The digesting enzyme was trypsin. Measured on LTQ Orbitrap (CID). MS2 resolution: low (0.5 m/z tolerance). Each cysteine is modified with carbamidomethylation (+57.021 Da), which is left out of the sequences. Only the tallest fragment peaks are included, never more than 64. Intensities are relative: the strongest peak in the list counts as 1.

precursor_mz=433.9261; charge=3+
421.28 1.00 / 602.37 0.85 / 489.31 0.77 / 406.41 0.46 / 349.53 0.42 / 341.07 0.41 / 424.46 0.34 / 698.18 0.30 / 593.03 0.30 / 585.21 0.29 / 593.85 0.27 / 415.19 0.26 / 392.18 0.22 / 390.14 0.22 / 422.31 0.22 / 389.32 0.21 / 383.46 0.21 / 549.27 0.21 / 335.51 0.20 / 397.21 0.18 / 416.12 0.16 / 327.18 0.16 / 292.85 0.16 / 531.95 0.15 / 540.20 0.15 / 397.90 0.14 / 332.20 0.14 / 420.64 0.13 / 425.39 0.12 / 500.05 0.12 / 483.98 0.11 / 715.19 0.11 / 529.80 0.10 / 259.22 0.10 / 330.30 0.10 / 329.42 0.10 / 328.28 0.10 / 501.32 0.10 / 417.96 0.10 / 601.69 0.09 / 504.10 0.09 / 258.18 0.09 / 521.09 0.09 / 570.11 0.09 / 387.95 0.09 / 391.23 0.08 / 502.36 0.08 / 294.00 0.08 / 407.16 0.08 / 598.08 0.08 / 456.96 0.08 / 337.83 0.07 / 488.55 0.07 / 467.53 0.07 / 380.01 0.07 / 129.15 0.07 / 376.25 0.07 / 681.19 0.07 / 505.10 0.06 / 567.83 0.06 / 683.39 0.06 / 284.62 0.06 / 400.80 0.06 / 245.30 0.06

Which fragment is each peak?
390.14  y3+ +NEK
489.31  y4+ +V
245.30  y4++
602.37  y5+ +L
529.80  y9++
698.18  b6+
349.53  b6++
406.41  b7++ +L
129.15  y1-H2O+

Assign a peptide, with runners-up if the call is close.
1. IKSQQLLVNEK 0.99

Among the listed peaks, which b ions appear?
b6 and b7.

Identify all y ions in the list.
y3, y4, y5 and y9.

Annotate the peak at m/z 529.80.
Peak at m/z 529.80, assigned y9++: the last 9 residues (SQQLLVNEK), charge 2+.

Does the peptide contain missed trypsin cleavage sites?
1 altogether: after K2.